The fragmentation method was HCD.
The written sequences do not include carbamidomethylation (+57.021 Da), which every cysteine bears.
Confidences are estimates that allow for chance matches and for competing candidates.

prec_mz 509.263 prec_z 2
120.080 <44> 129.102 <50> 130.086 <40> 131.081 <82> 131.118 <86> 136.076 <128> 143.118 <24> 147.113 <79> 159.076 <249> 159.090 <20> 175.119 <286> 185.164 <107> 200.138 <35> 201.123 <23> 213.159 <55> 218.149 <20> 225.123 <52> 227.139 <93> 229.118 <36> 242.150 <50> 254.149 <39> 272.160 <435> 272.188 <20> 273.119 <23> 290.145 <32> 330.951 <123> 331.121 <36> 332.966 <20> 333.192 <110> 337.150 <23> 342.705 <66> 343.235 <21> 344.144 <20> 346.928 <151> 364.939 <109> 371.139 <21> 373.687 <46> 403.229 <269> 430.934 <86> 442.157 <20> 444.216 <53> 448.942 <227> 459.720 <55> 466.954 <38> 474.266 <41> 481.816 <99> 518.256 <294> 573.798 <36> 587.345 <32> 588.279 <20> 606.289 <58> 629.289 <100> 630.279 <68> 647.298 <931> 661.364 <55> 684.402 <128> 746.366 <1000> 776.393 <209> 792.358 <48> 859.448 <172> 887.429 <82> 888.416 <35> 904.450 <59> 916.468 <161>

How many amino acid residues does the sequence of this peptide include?
9 residues in total.

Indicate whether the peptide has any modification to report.
No.

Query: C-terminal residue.
R = arginine.

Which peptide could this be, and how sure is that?
TGLVEDLDR
Match confidence: firm, 99%
Next best: none

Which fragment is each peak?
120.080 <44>[unassigned] 129.102 <50>[unassigned] 130.086 <40>[unassigned] 131.081 <82>[a2] 131.118 <86>[unassigned] 136.076 <128>[unassigned] 143.118 <24>[unassigned] 147.113 <79>[unassigned] 159.076 <249>[b2] 159.090 <20>[unassigned] 175.119 <286>[y1] 185.164 <107>[internal LV-CO] 200.138 <35>[unassigned] 201.123 <23>[internal VE-CO] 213.159 <55>[internal LV] 218.149 <20>[unassigned] 225.123 <52>[unassigned] 227.139 <93>[unassigned] 229.118 <36>[internal VE] 242.150 <50>[unassigned] 254.149 <39>[b3-H2O] 272.160 <435>[b3] 272.188 <20>[unassigned] 273.119 <23>[y2-NH3] 290.145 <32>[y2] 330.951 <123>[unassigned] 331.121 <36>[unassigned] 332.966 <20>[unassigned] 333.192 <110>[unassigned] 337.150 <23>[unassigned] 342.705 <66>[unassigned] 343.235 <21>[unassigned] 344.144 <20>[internal VED] 346.928 <151>[unassigned] 364.939 <109>[unassigned] 371.139 <21>[unassigned] 373.687 <46>[y6²⁺] 403.229 <269>[y3] 430.934 <86>[unassigned] 442.157 <20>[unassigned] 444.216 <53>[unassigned] 448.942 <227>[unassigned] 459.720 <55>[unassigned] 466.954 <38>[unassigned] 474.266 <41>[unassigned] 481.816 <99>[unassigned] 518.256 <294>[y4] 573.798 <36>[unassigned] 587.345 <32>[unassigned] 588.279 <20>[unassigned] 606.289 <58>[unassigned] 629.289 <100>[y5-H2O] 630.279 <68>[unassigned] 647.298 <931>[y5] 661.364 <55>[unassigned] 684.402 <128>[unassigned] 746.366 <1000>[y6] 776.393 <209>[unassigned] 792.358 <48>[unassigned] 859.448 <172>[y7] 887.429 <82>[unassigned] 888.416 <35>[unassigned] 904.450 <59>[unassigned] 916.468 <161>[y8]

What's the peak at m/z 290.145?
That's y2 at m/z 290.145, in other words the last 2 residues (DR), charge 1+.

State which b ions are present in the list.
b2 and b3.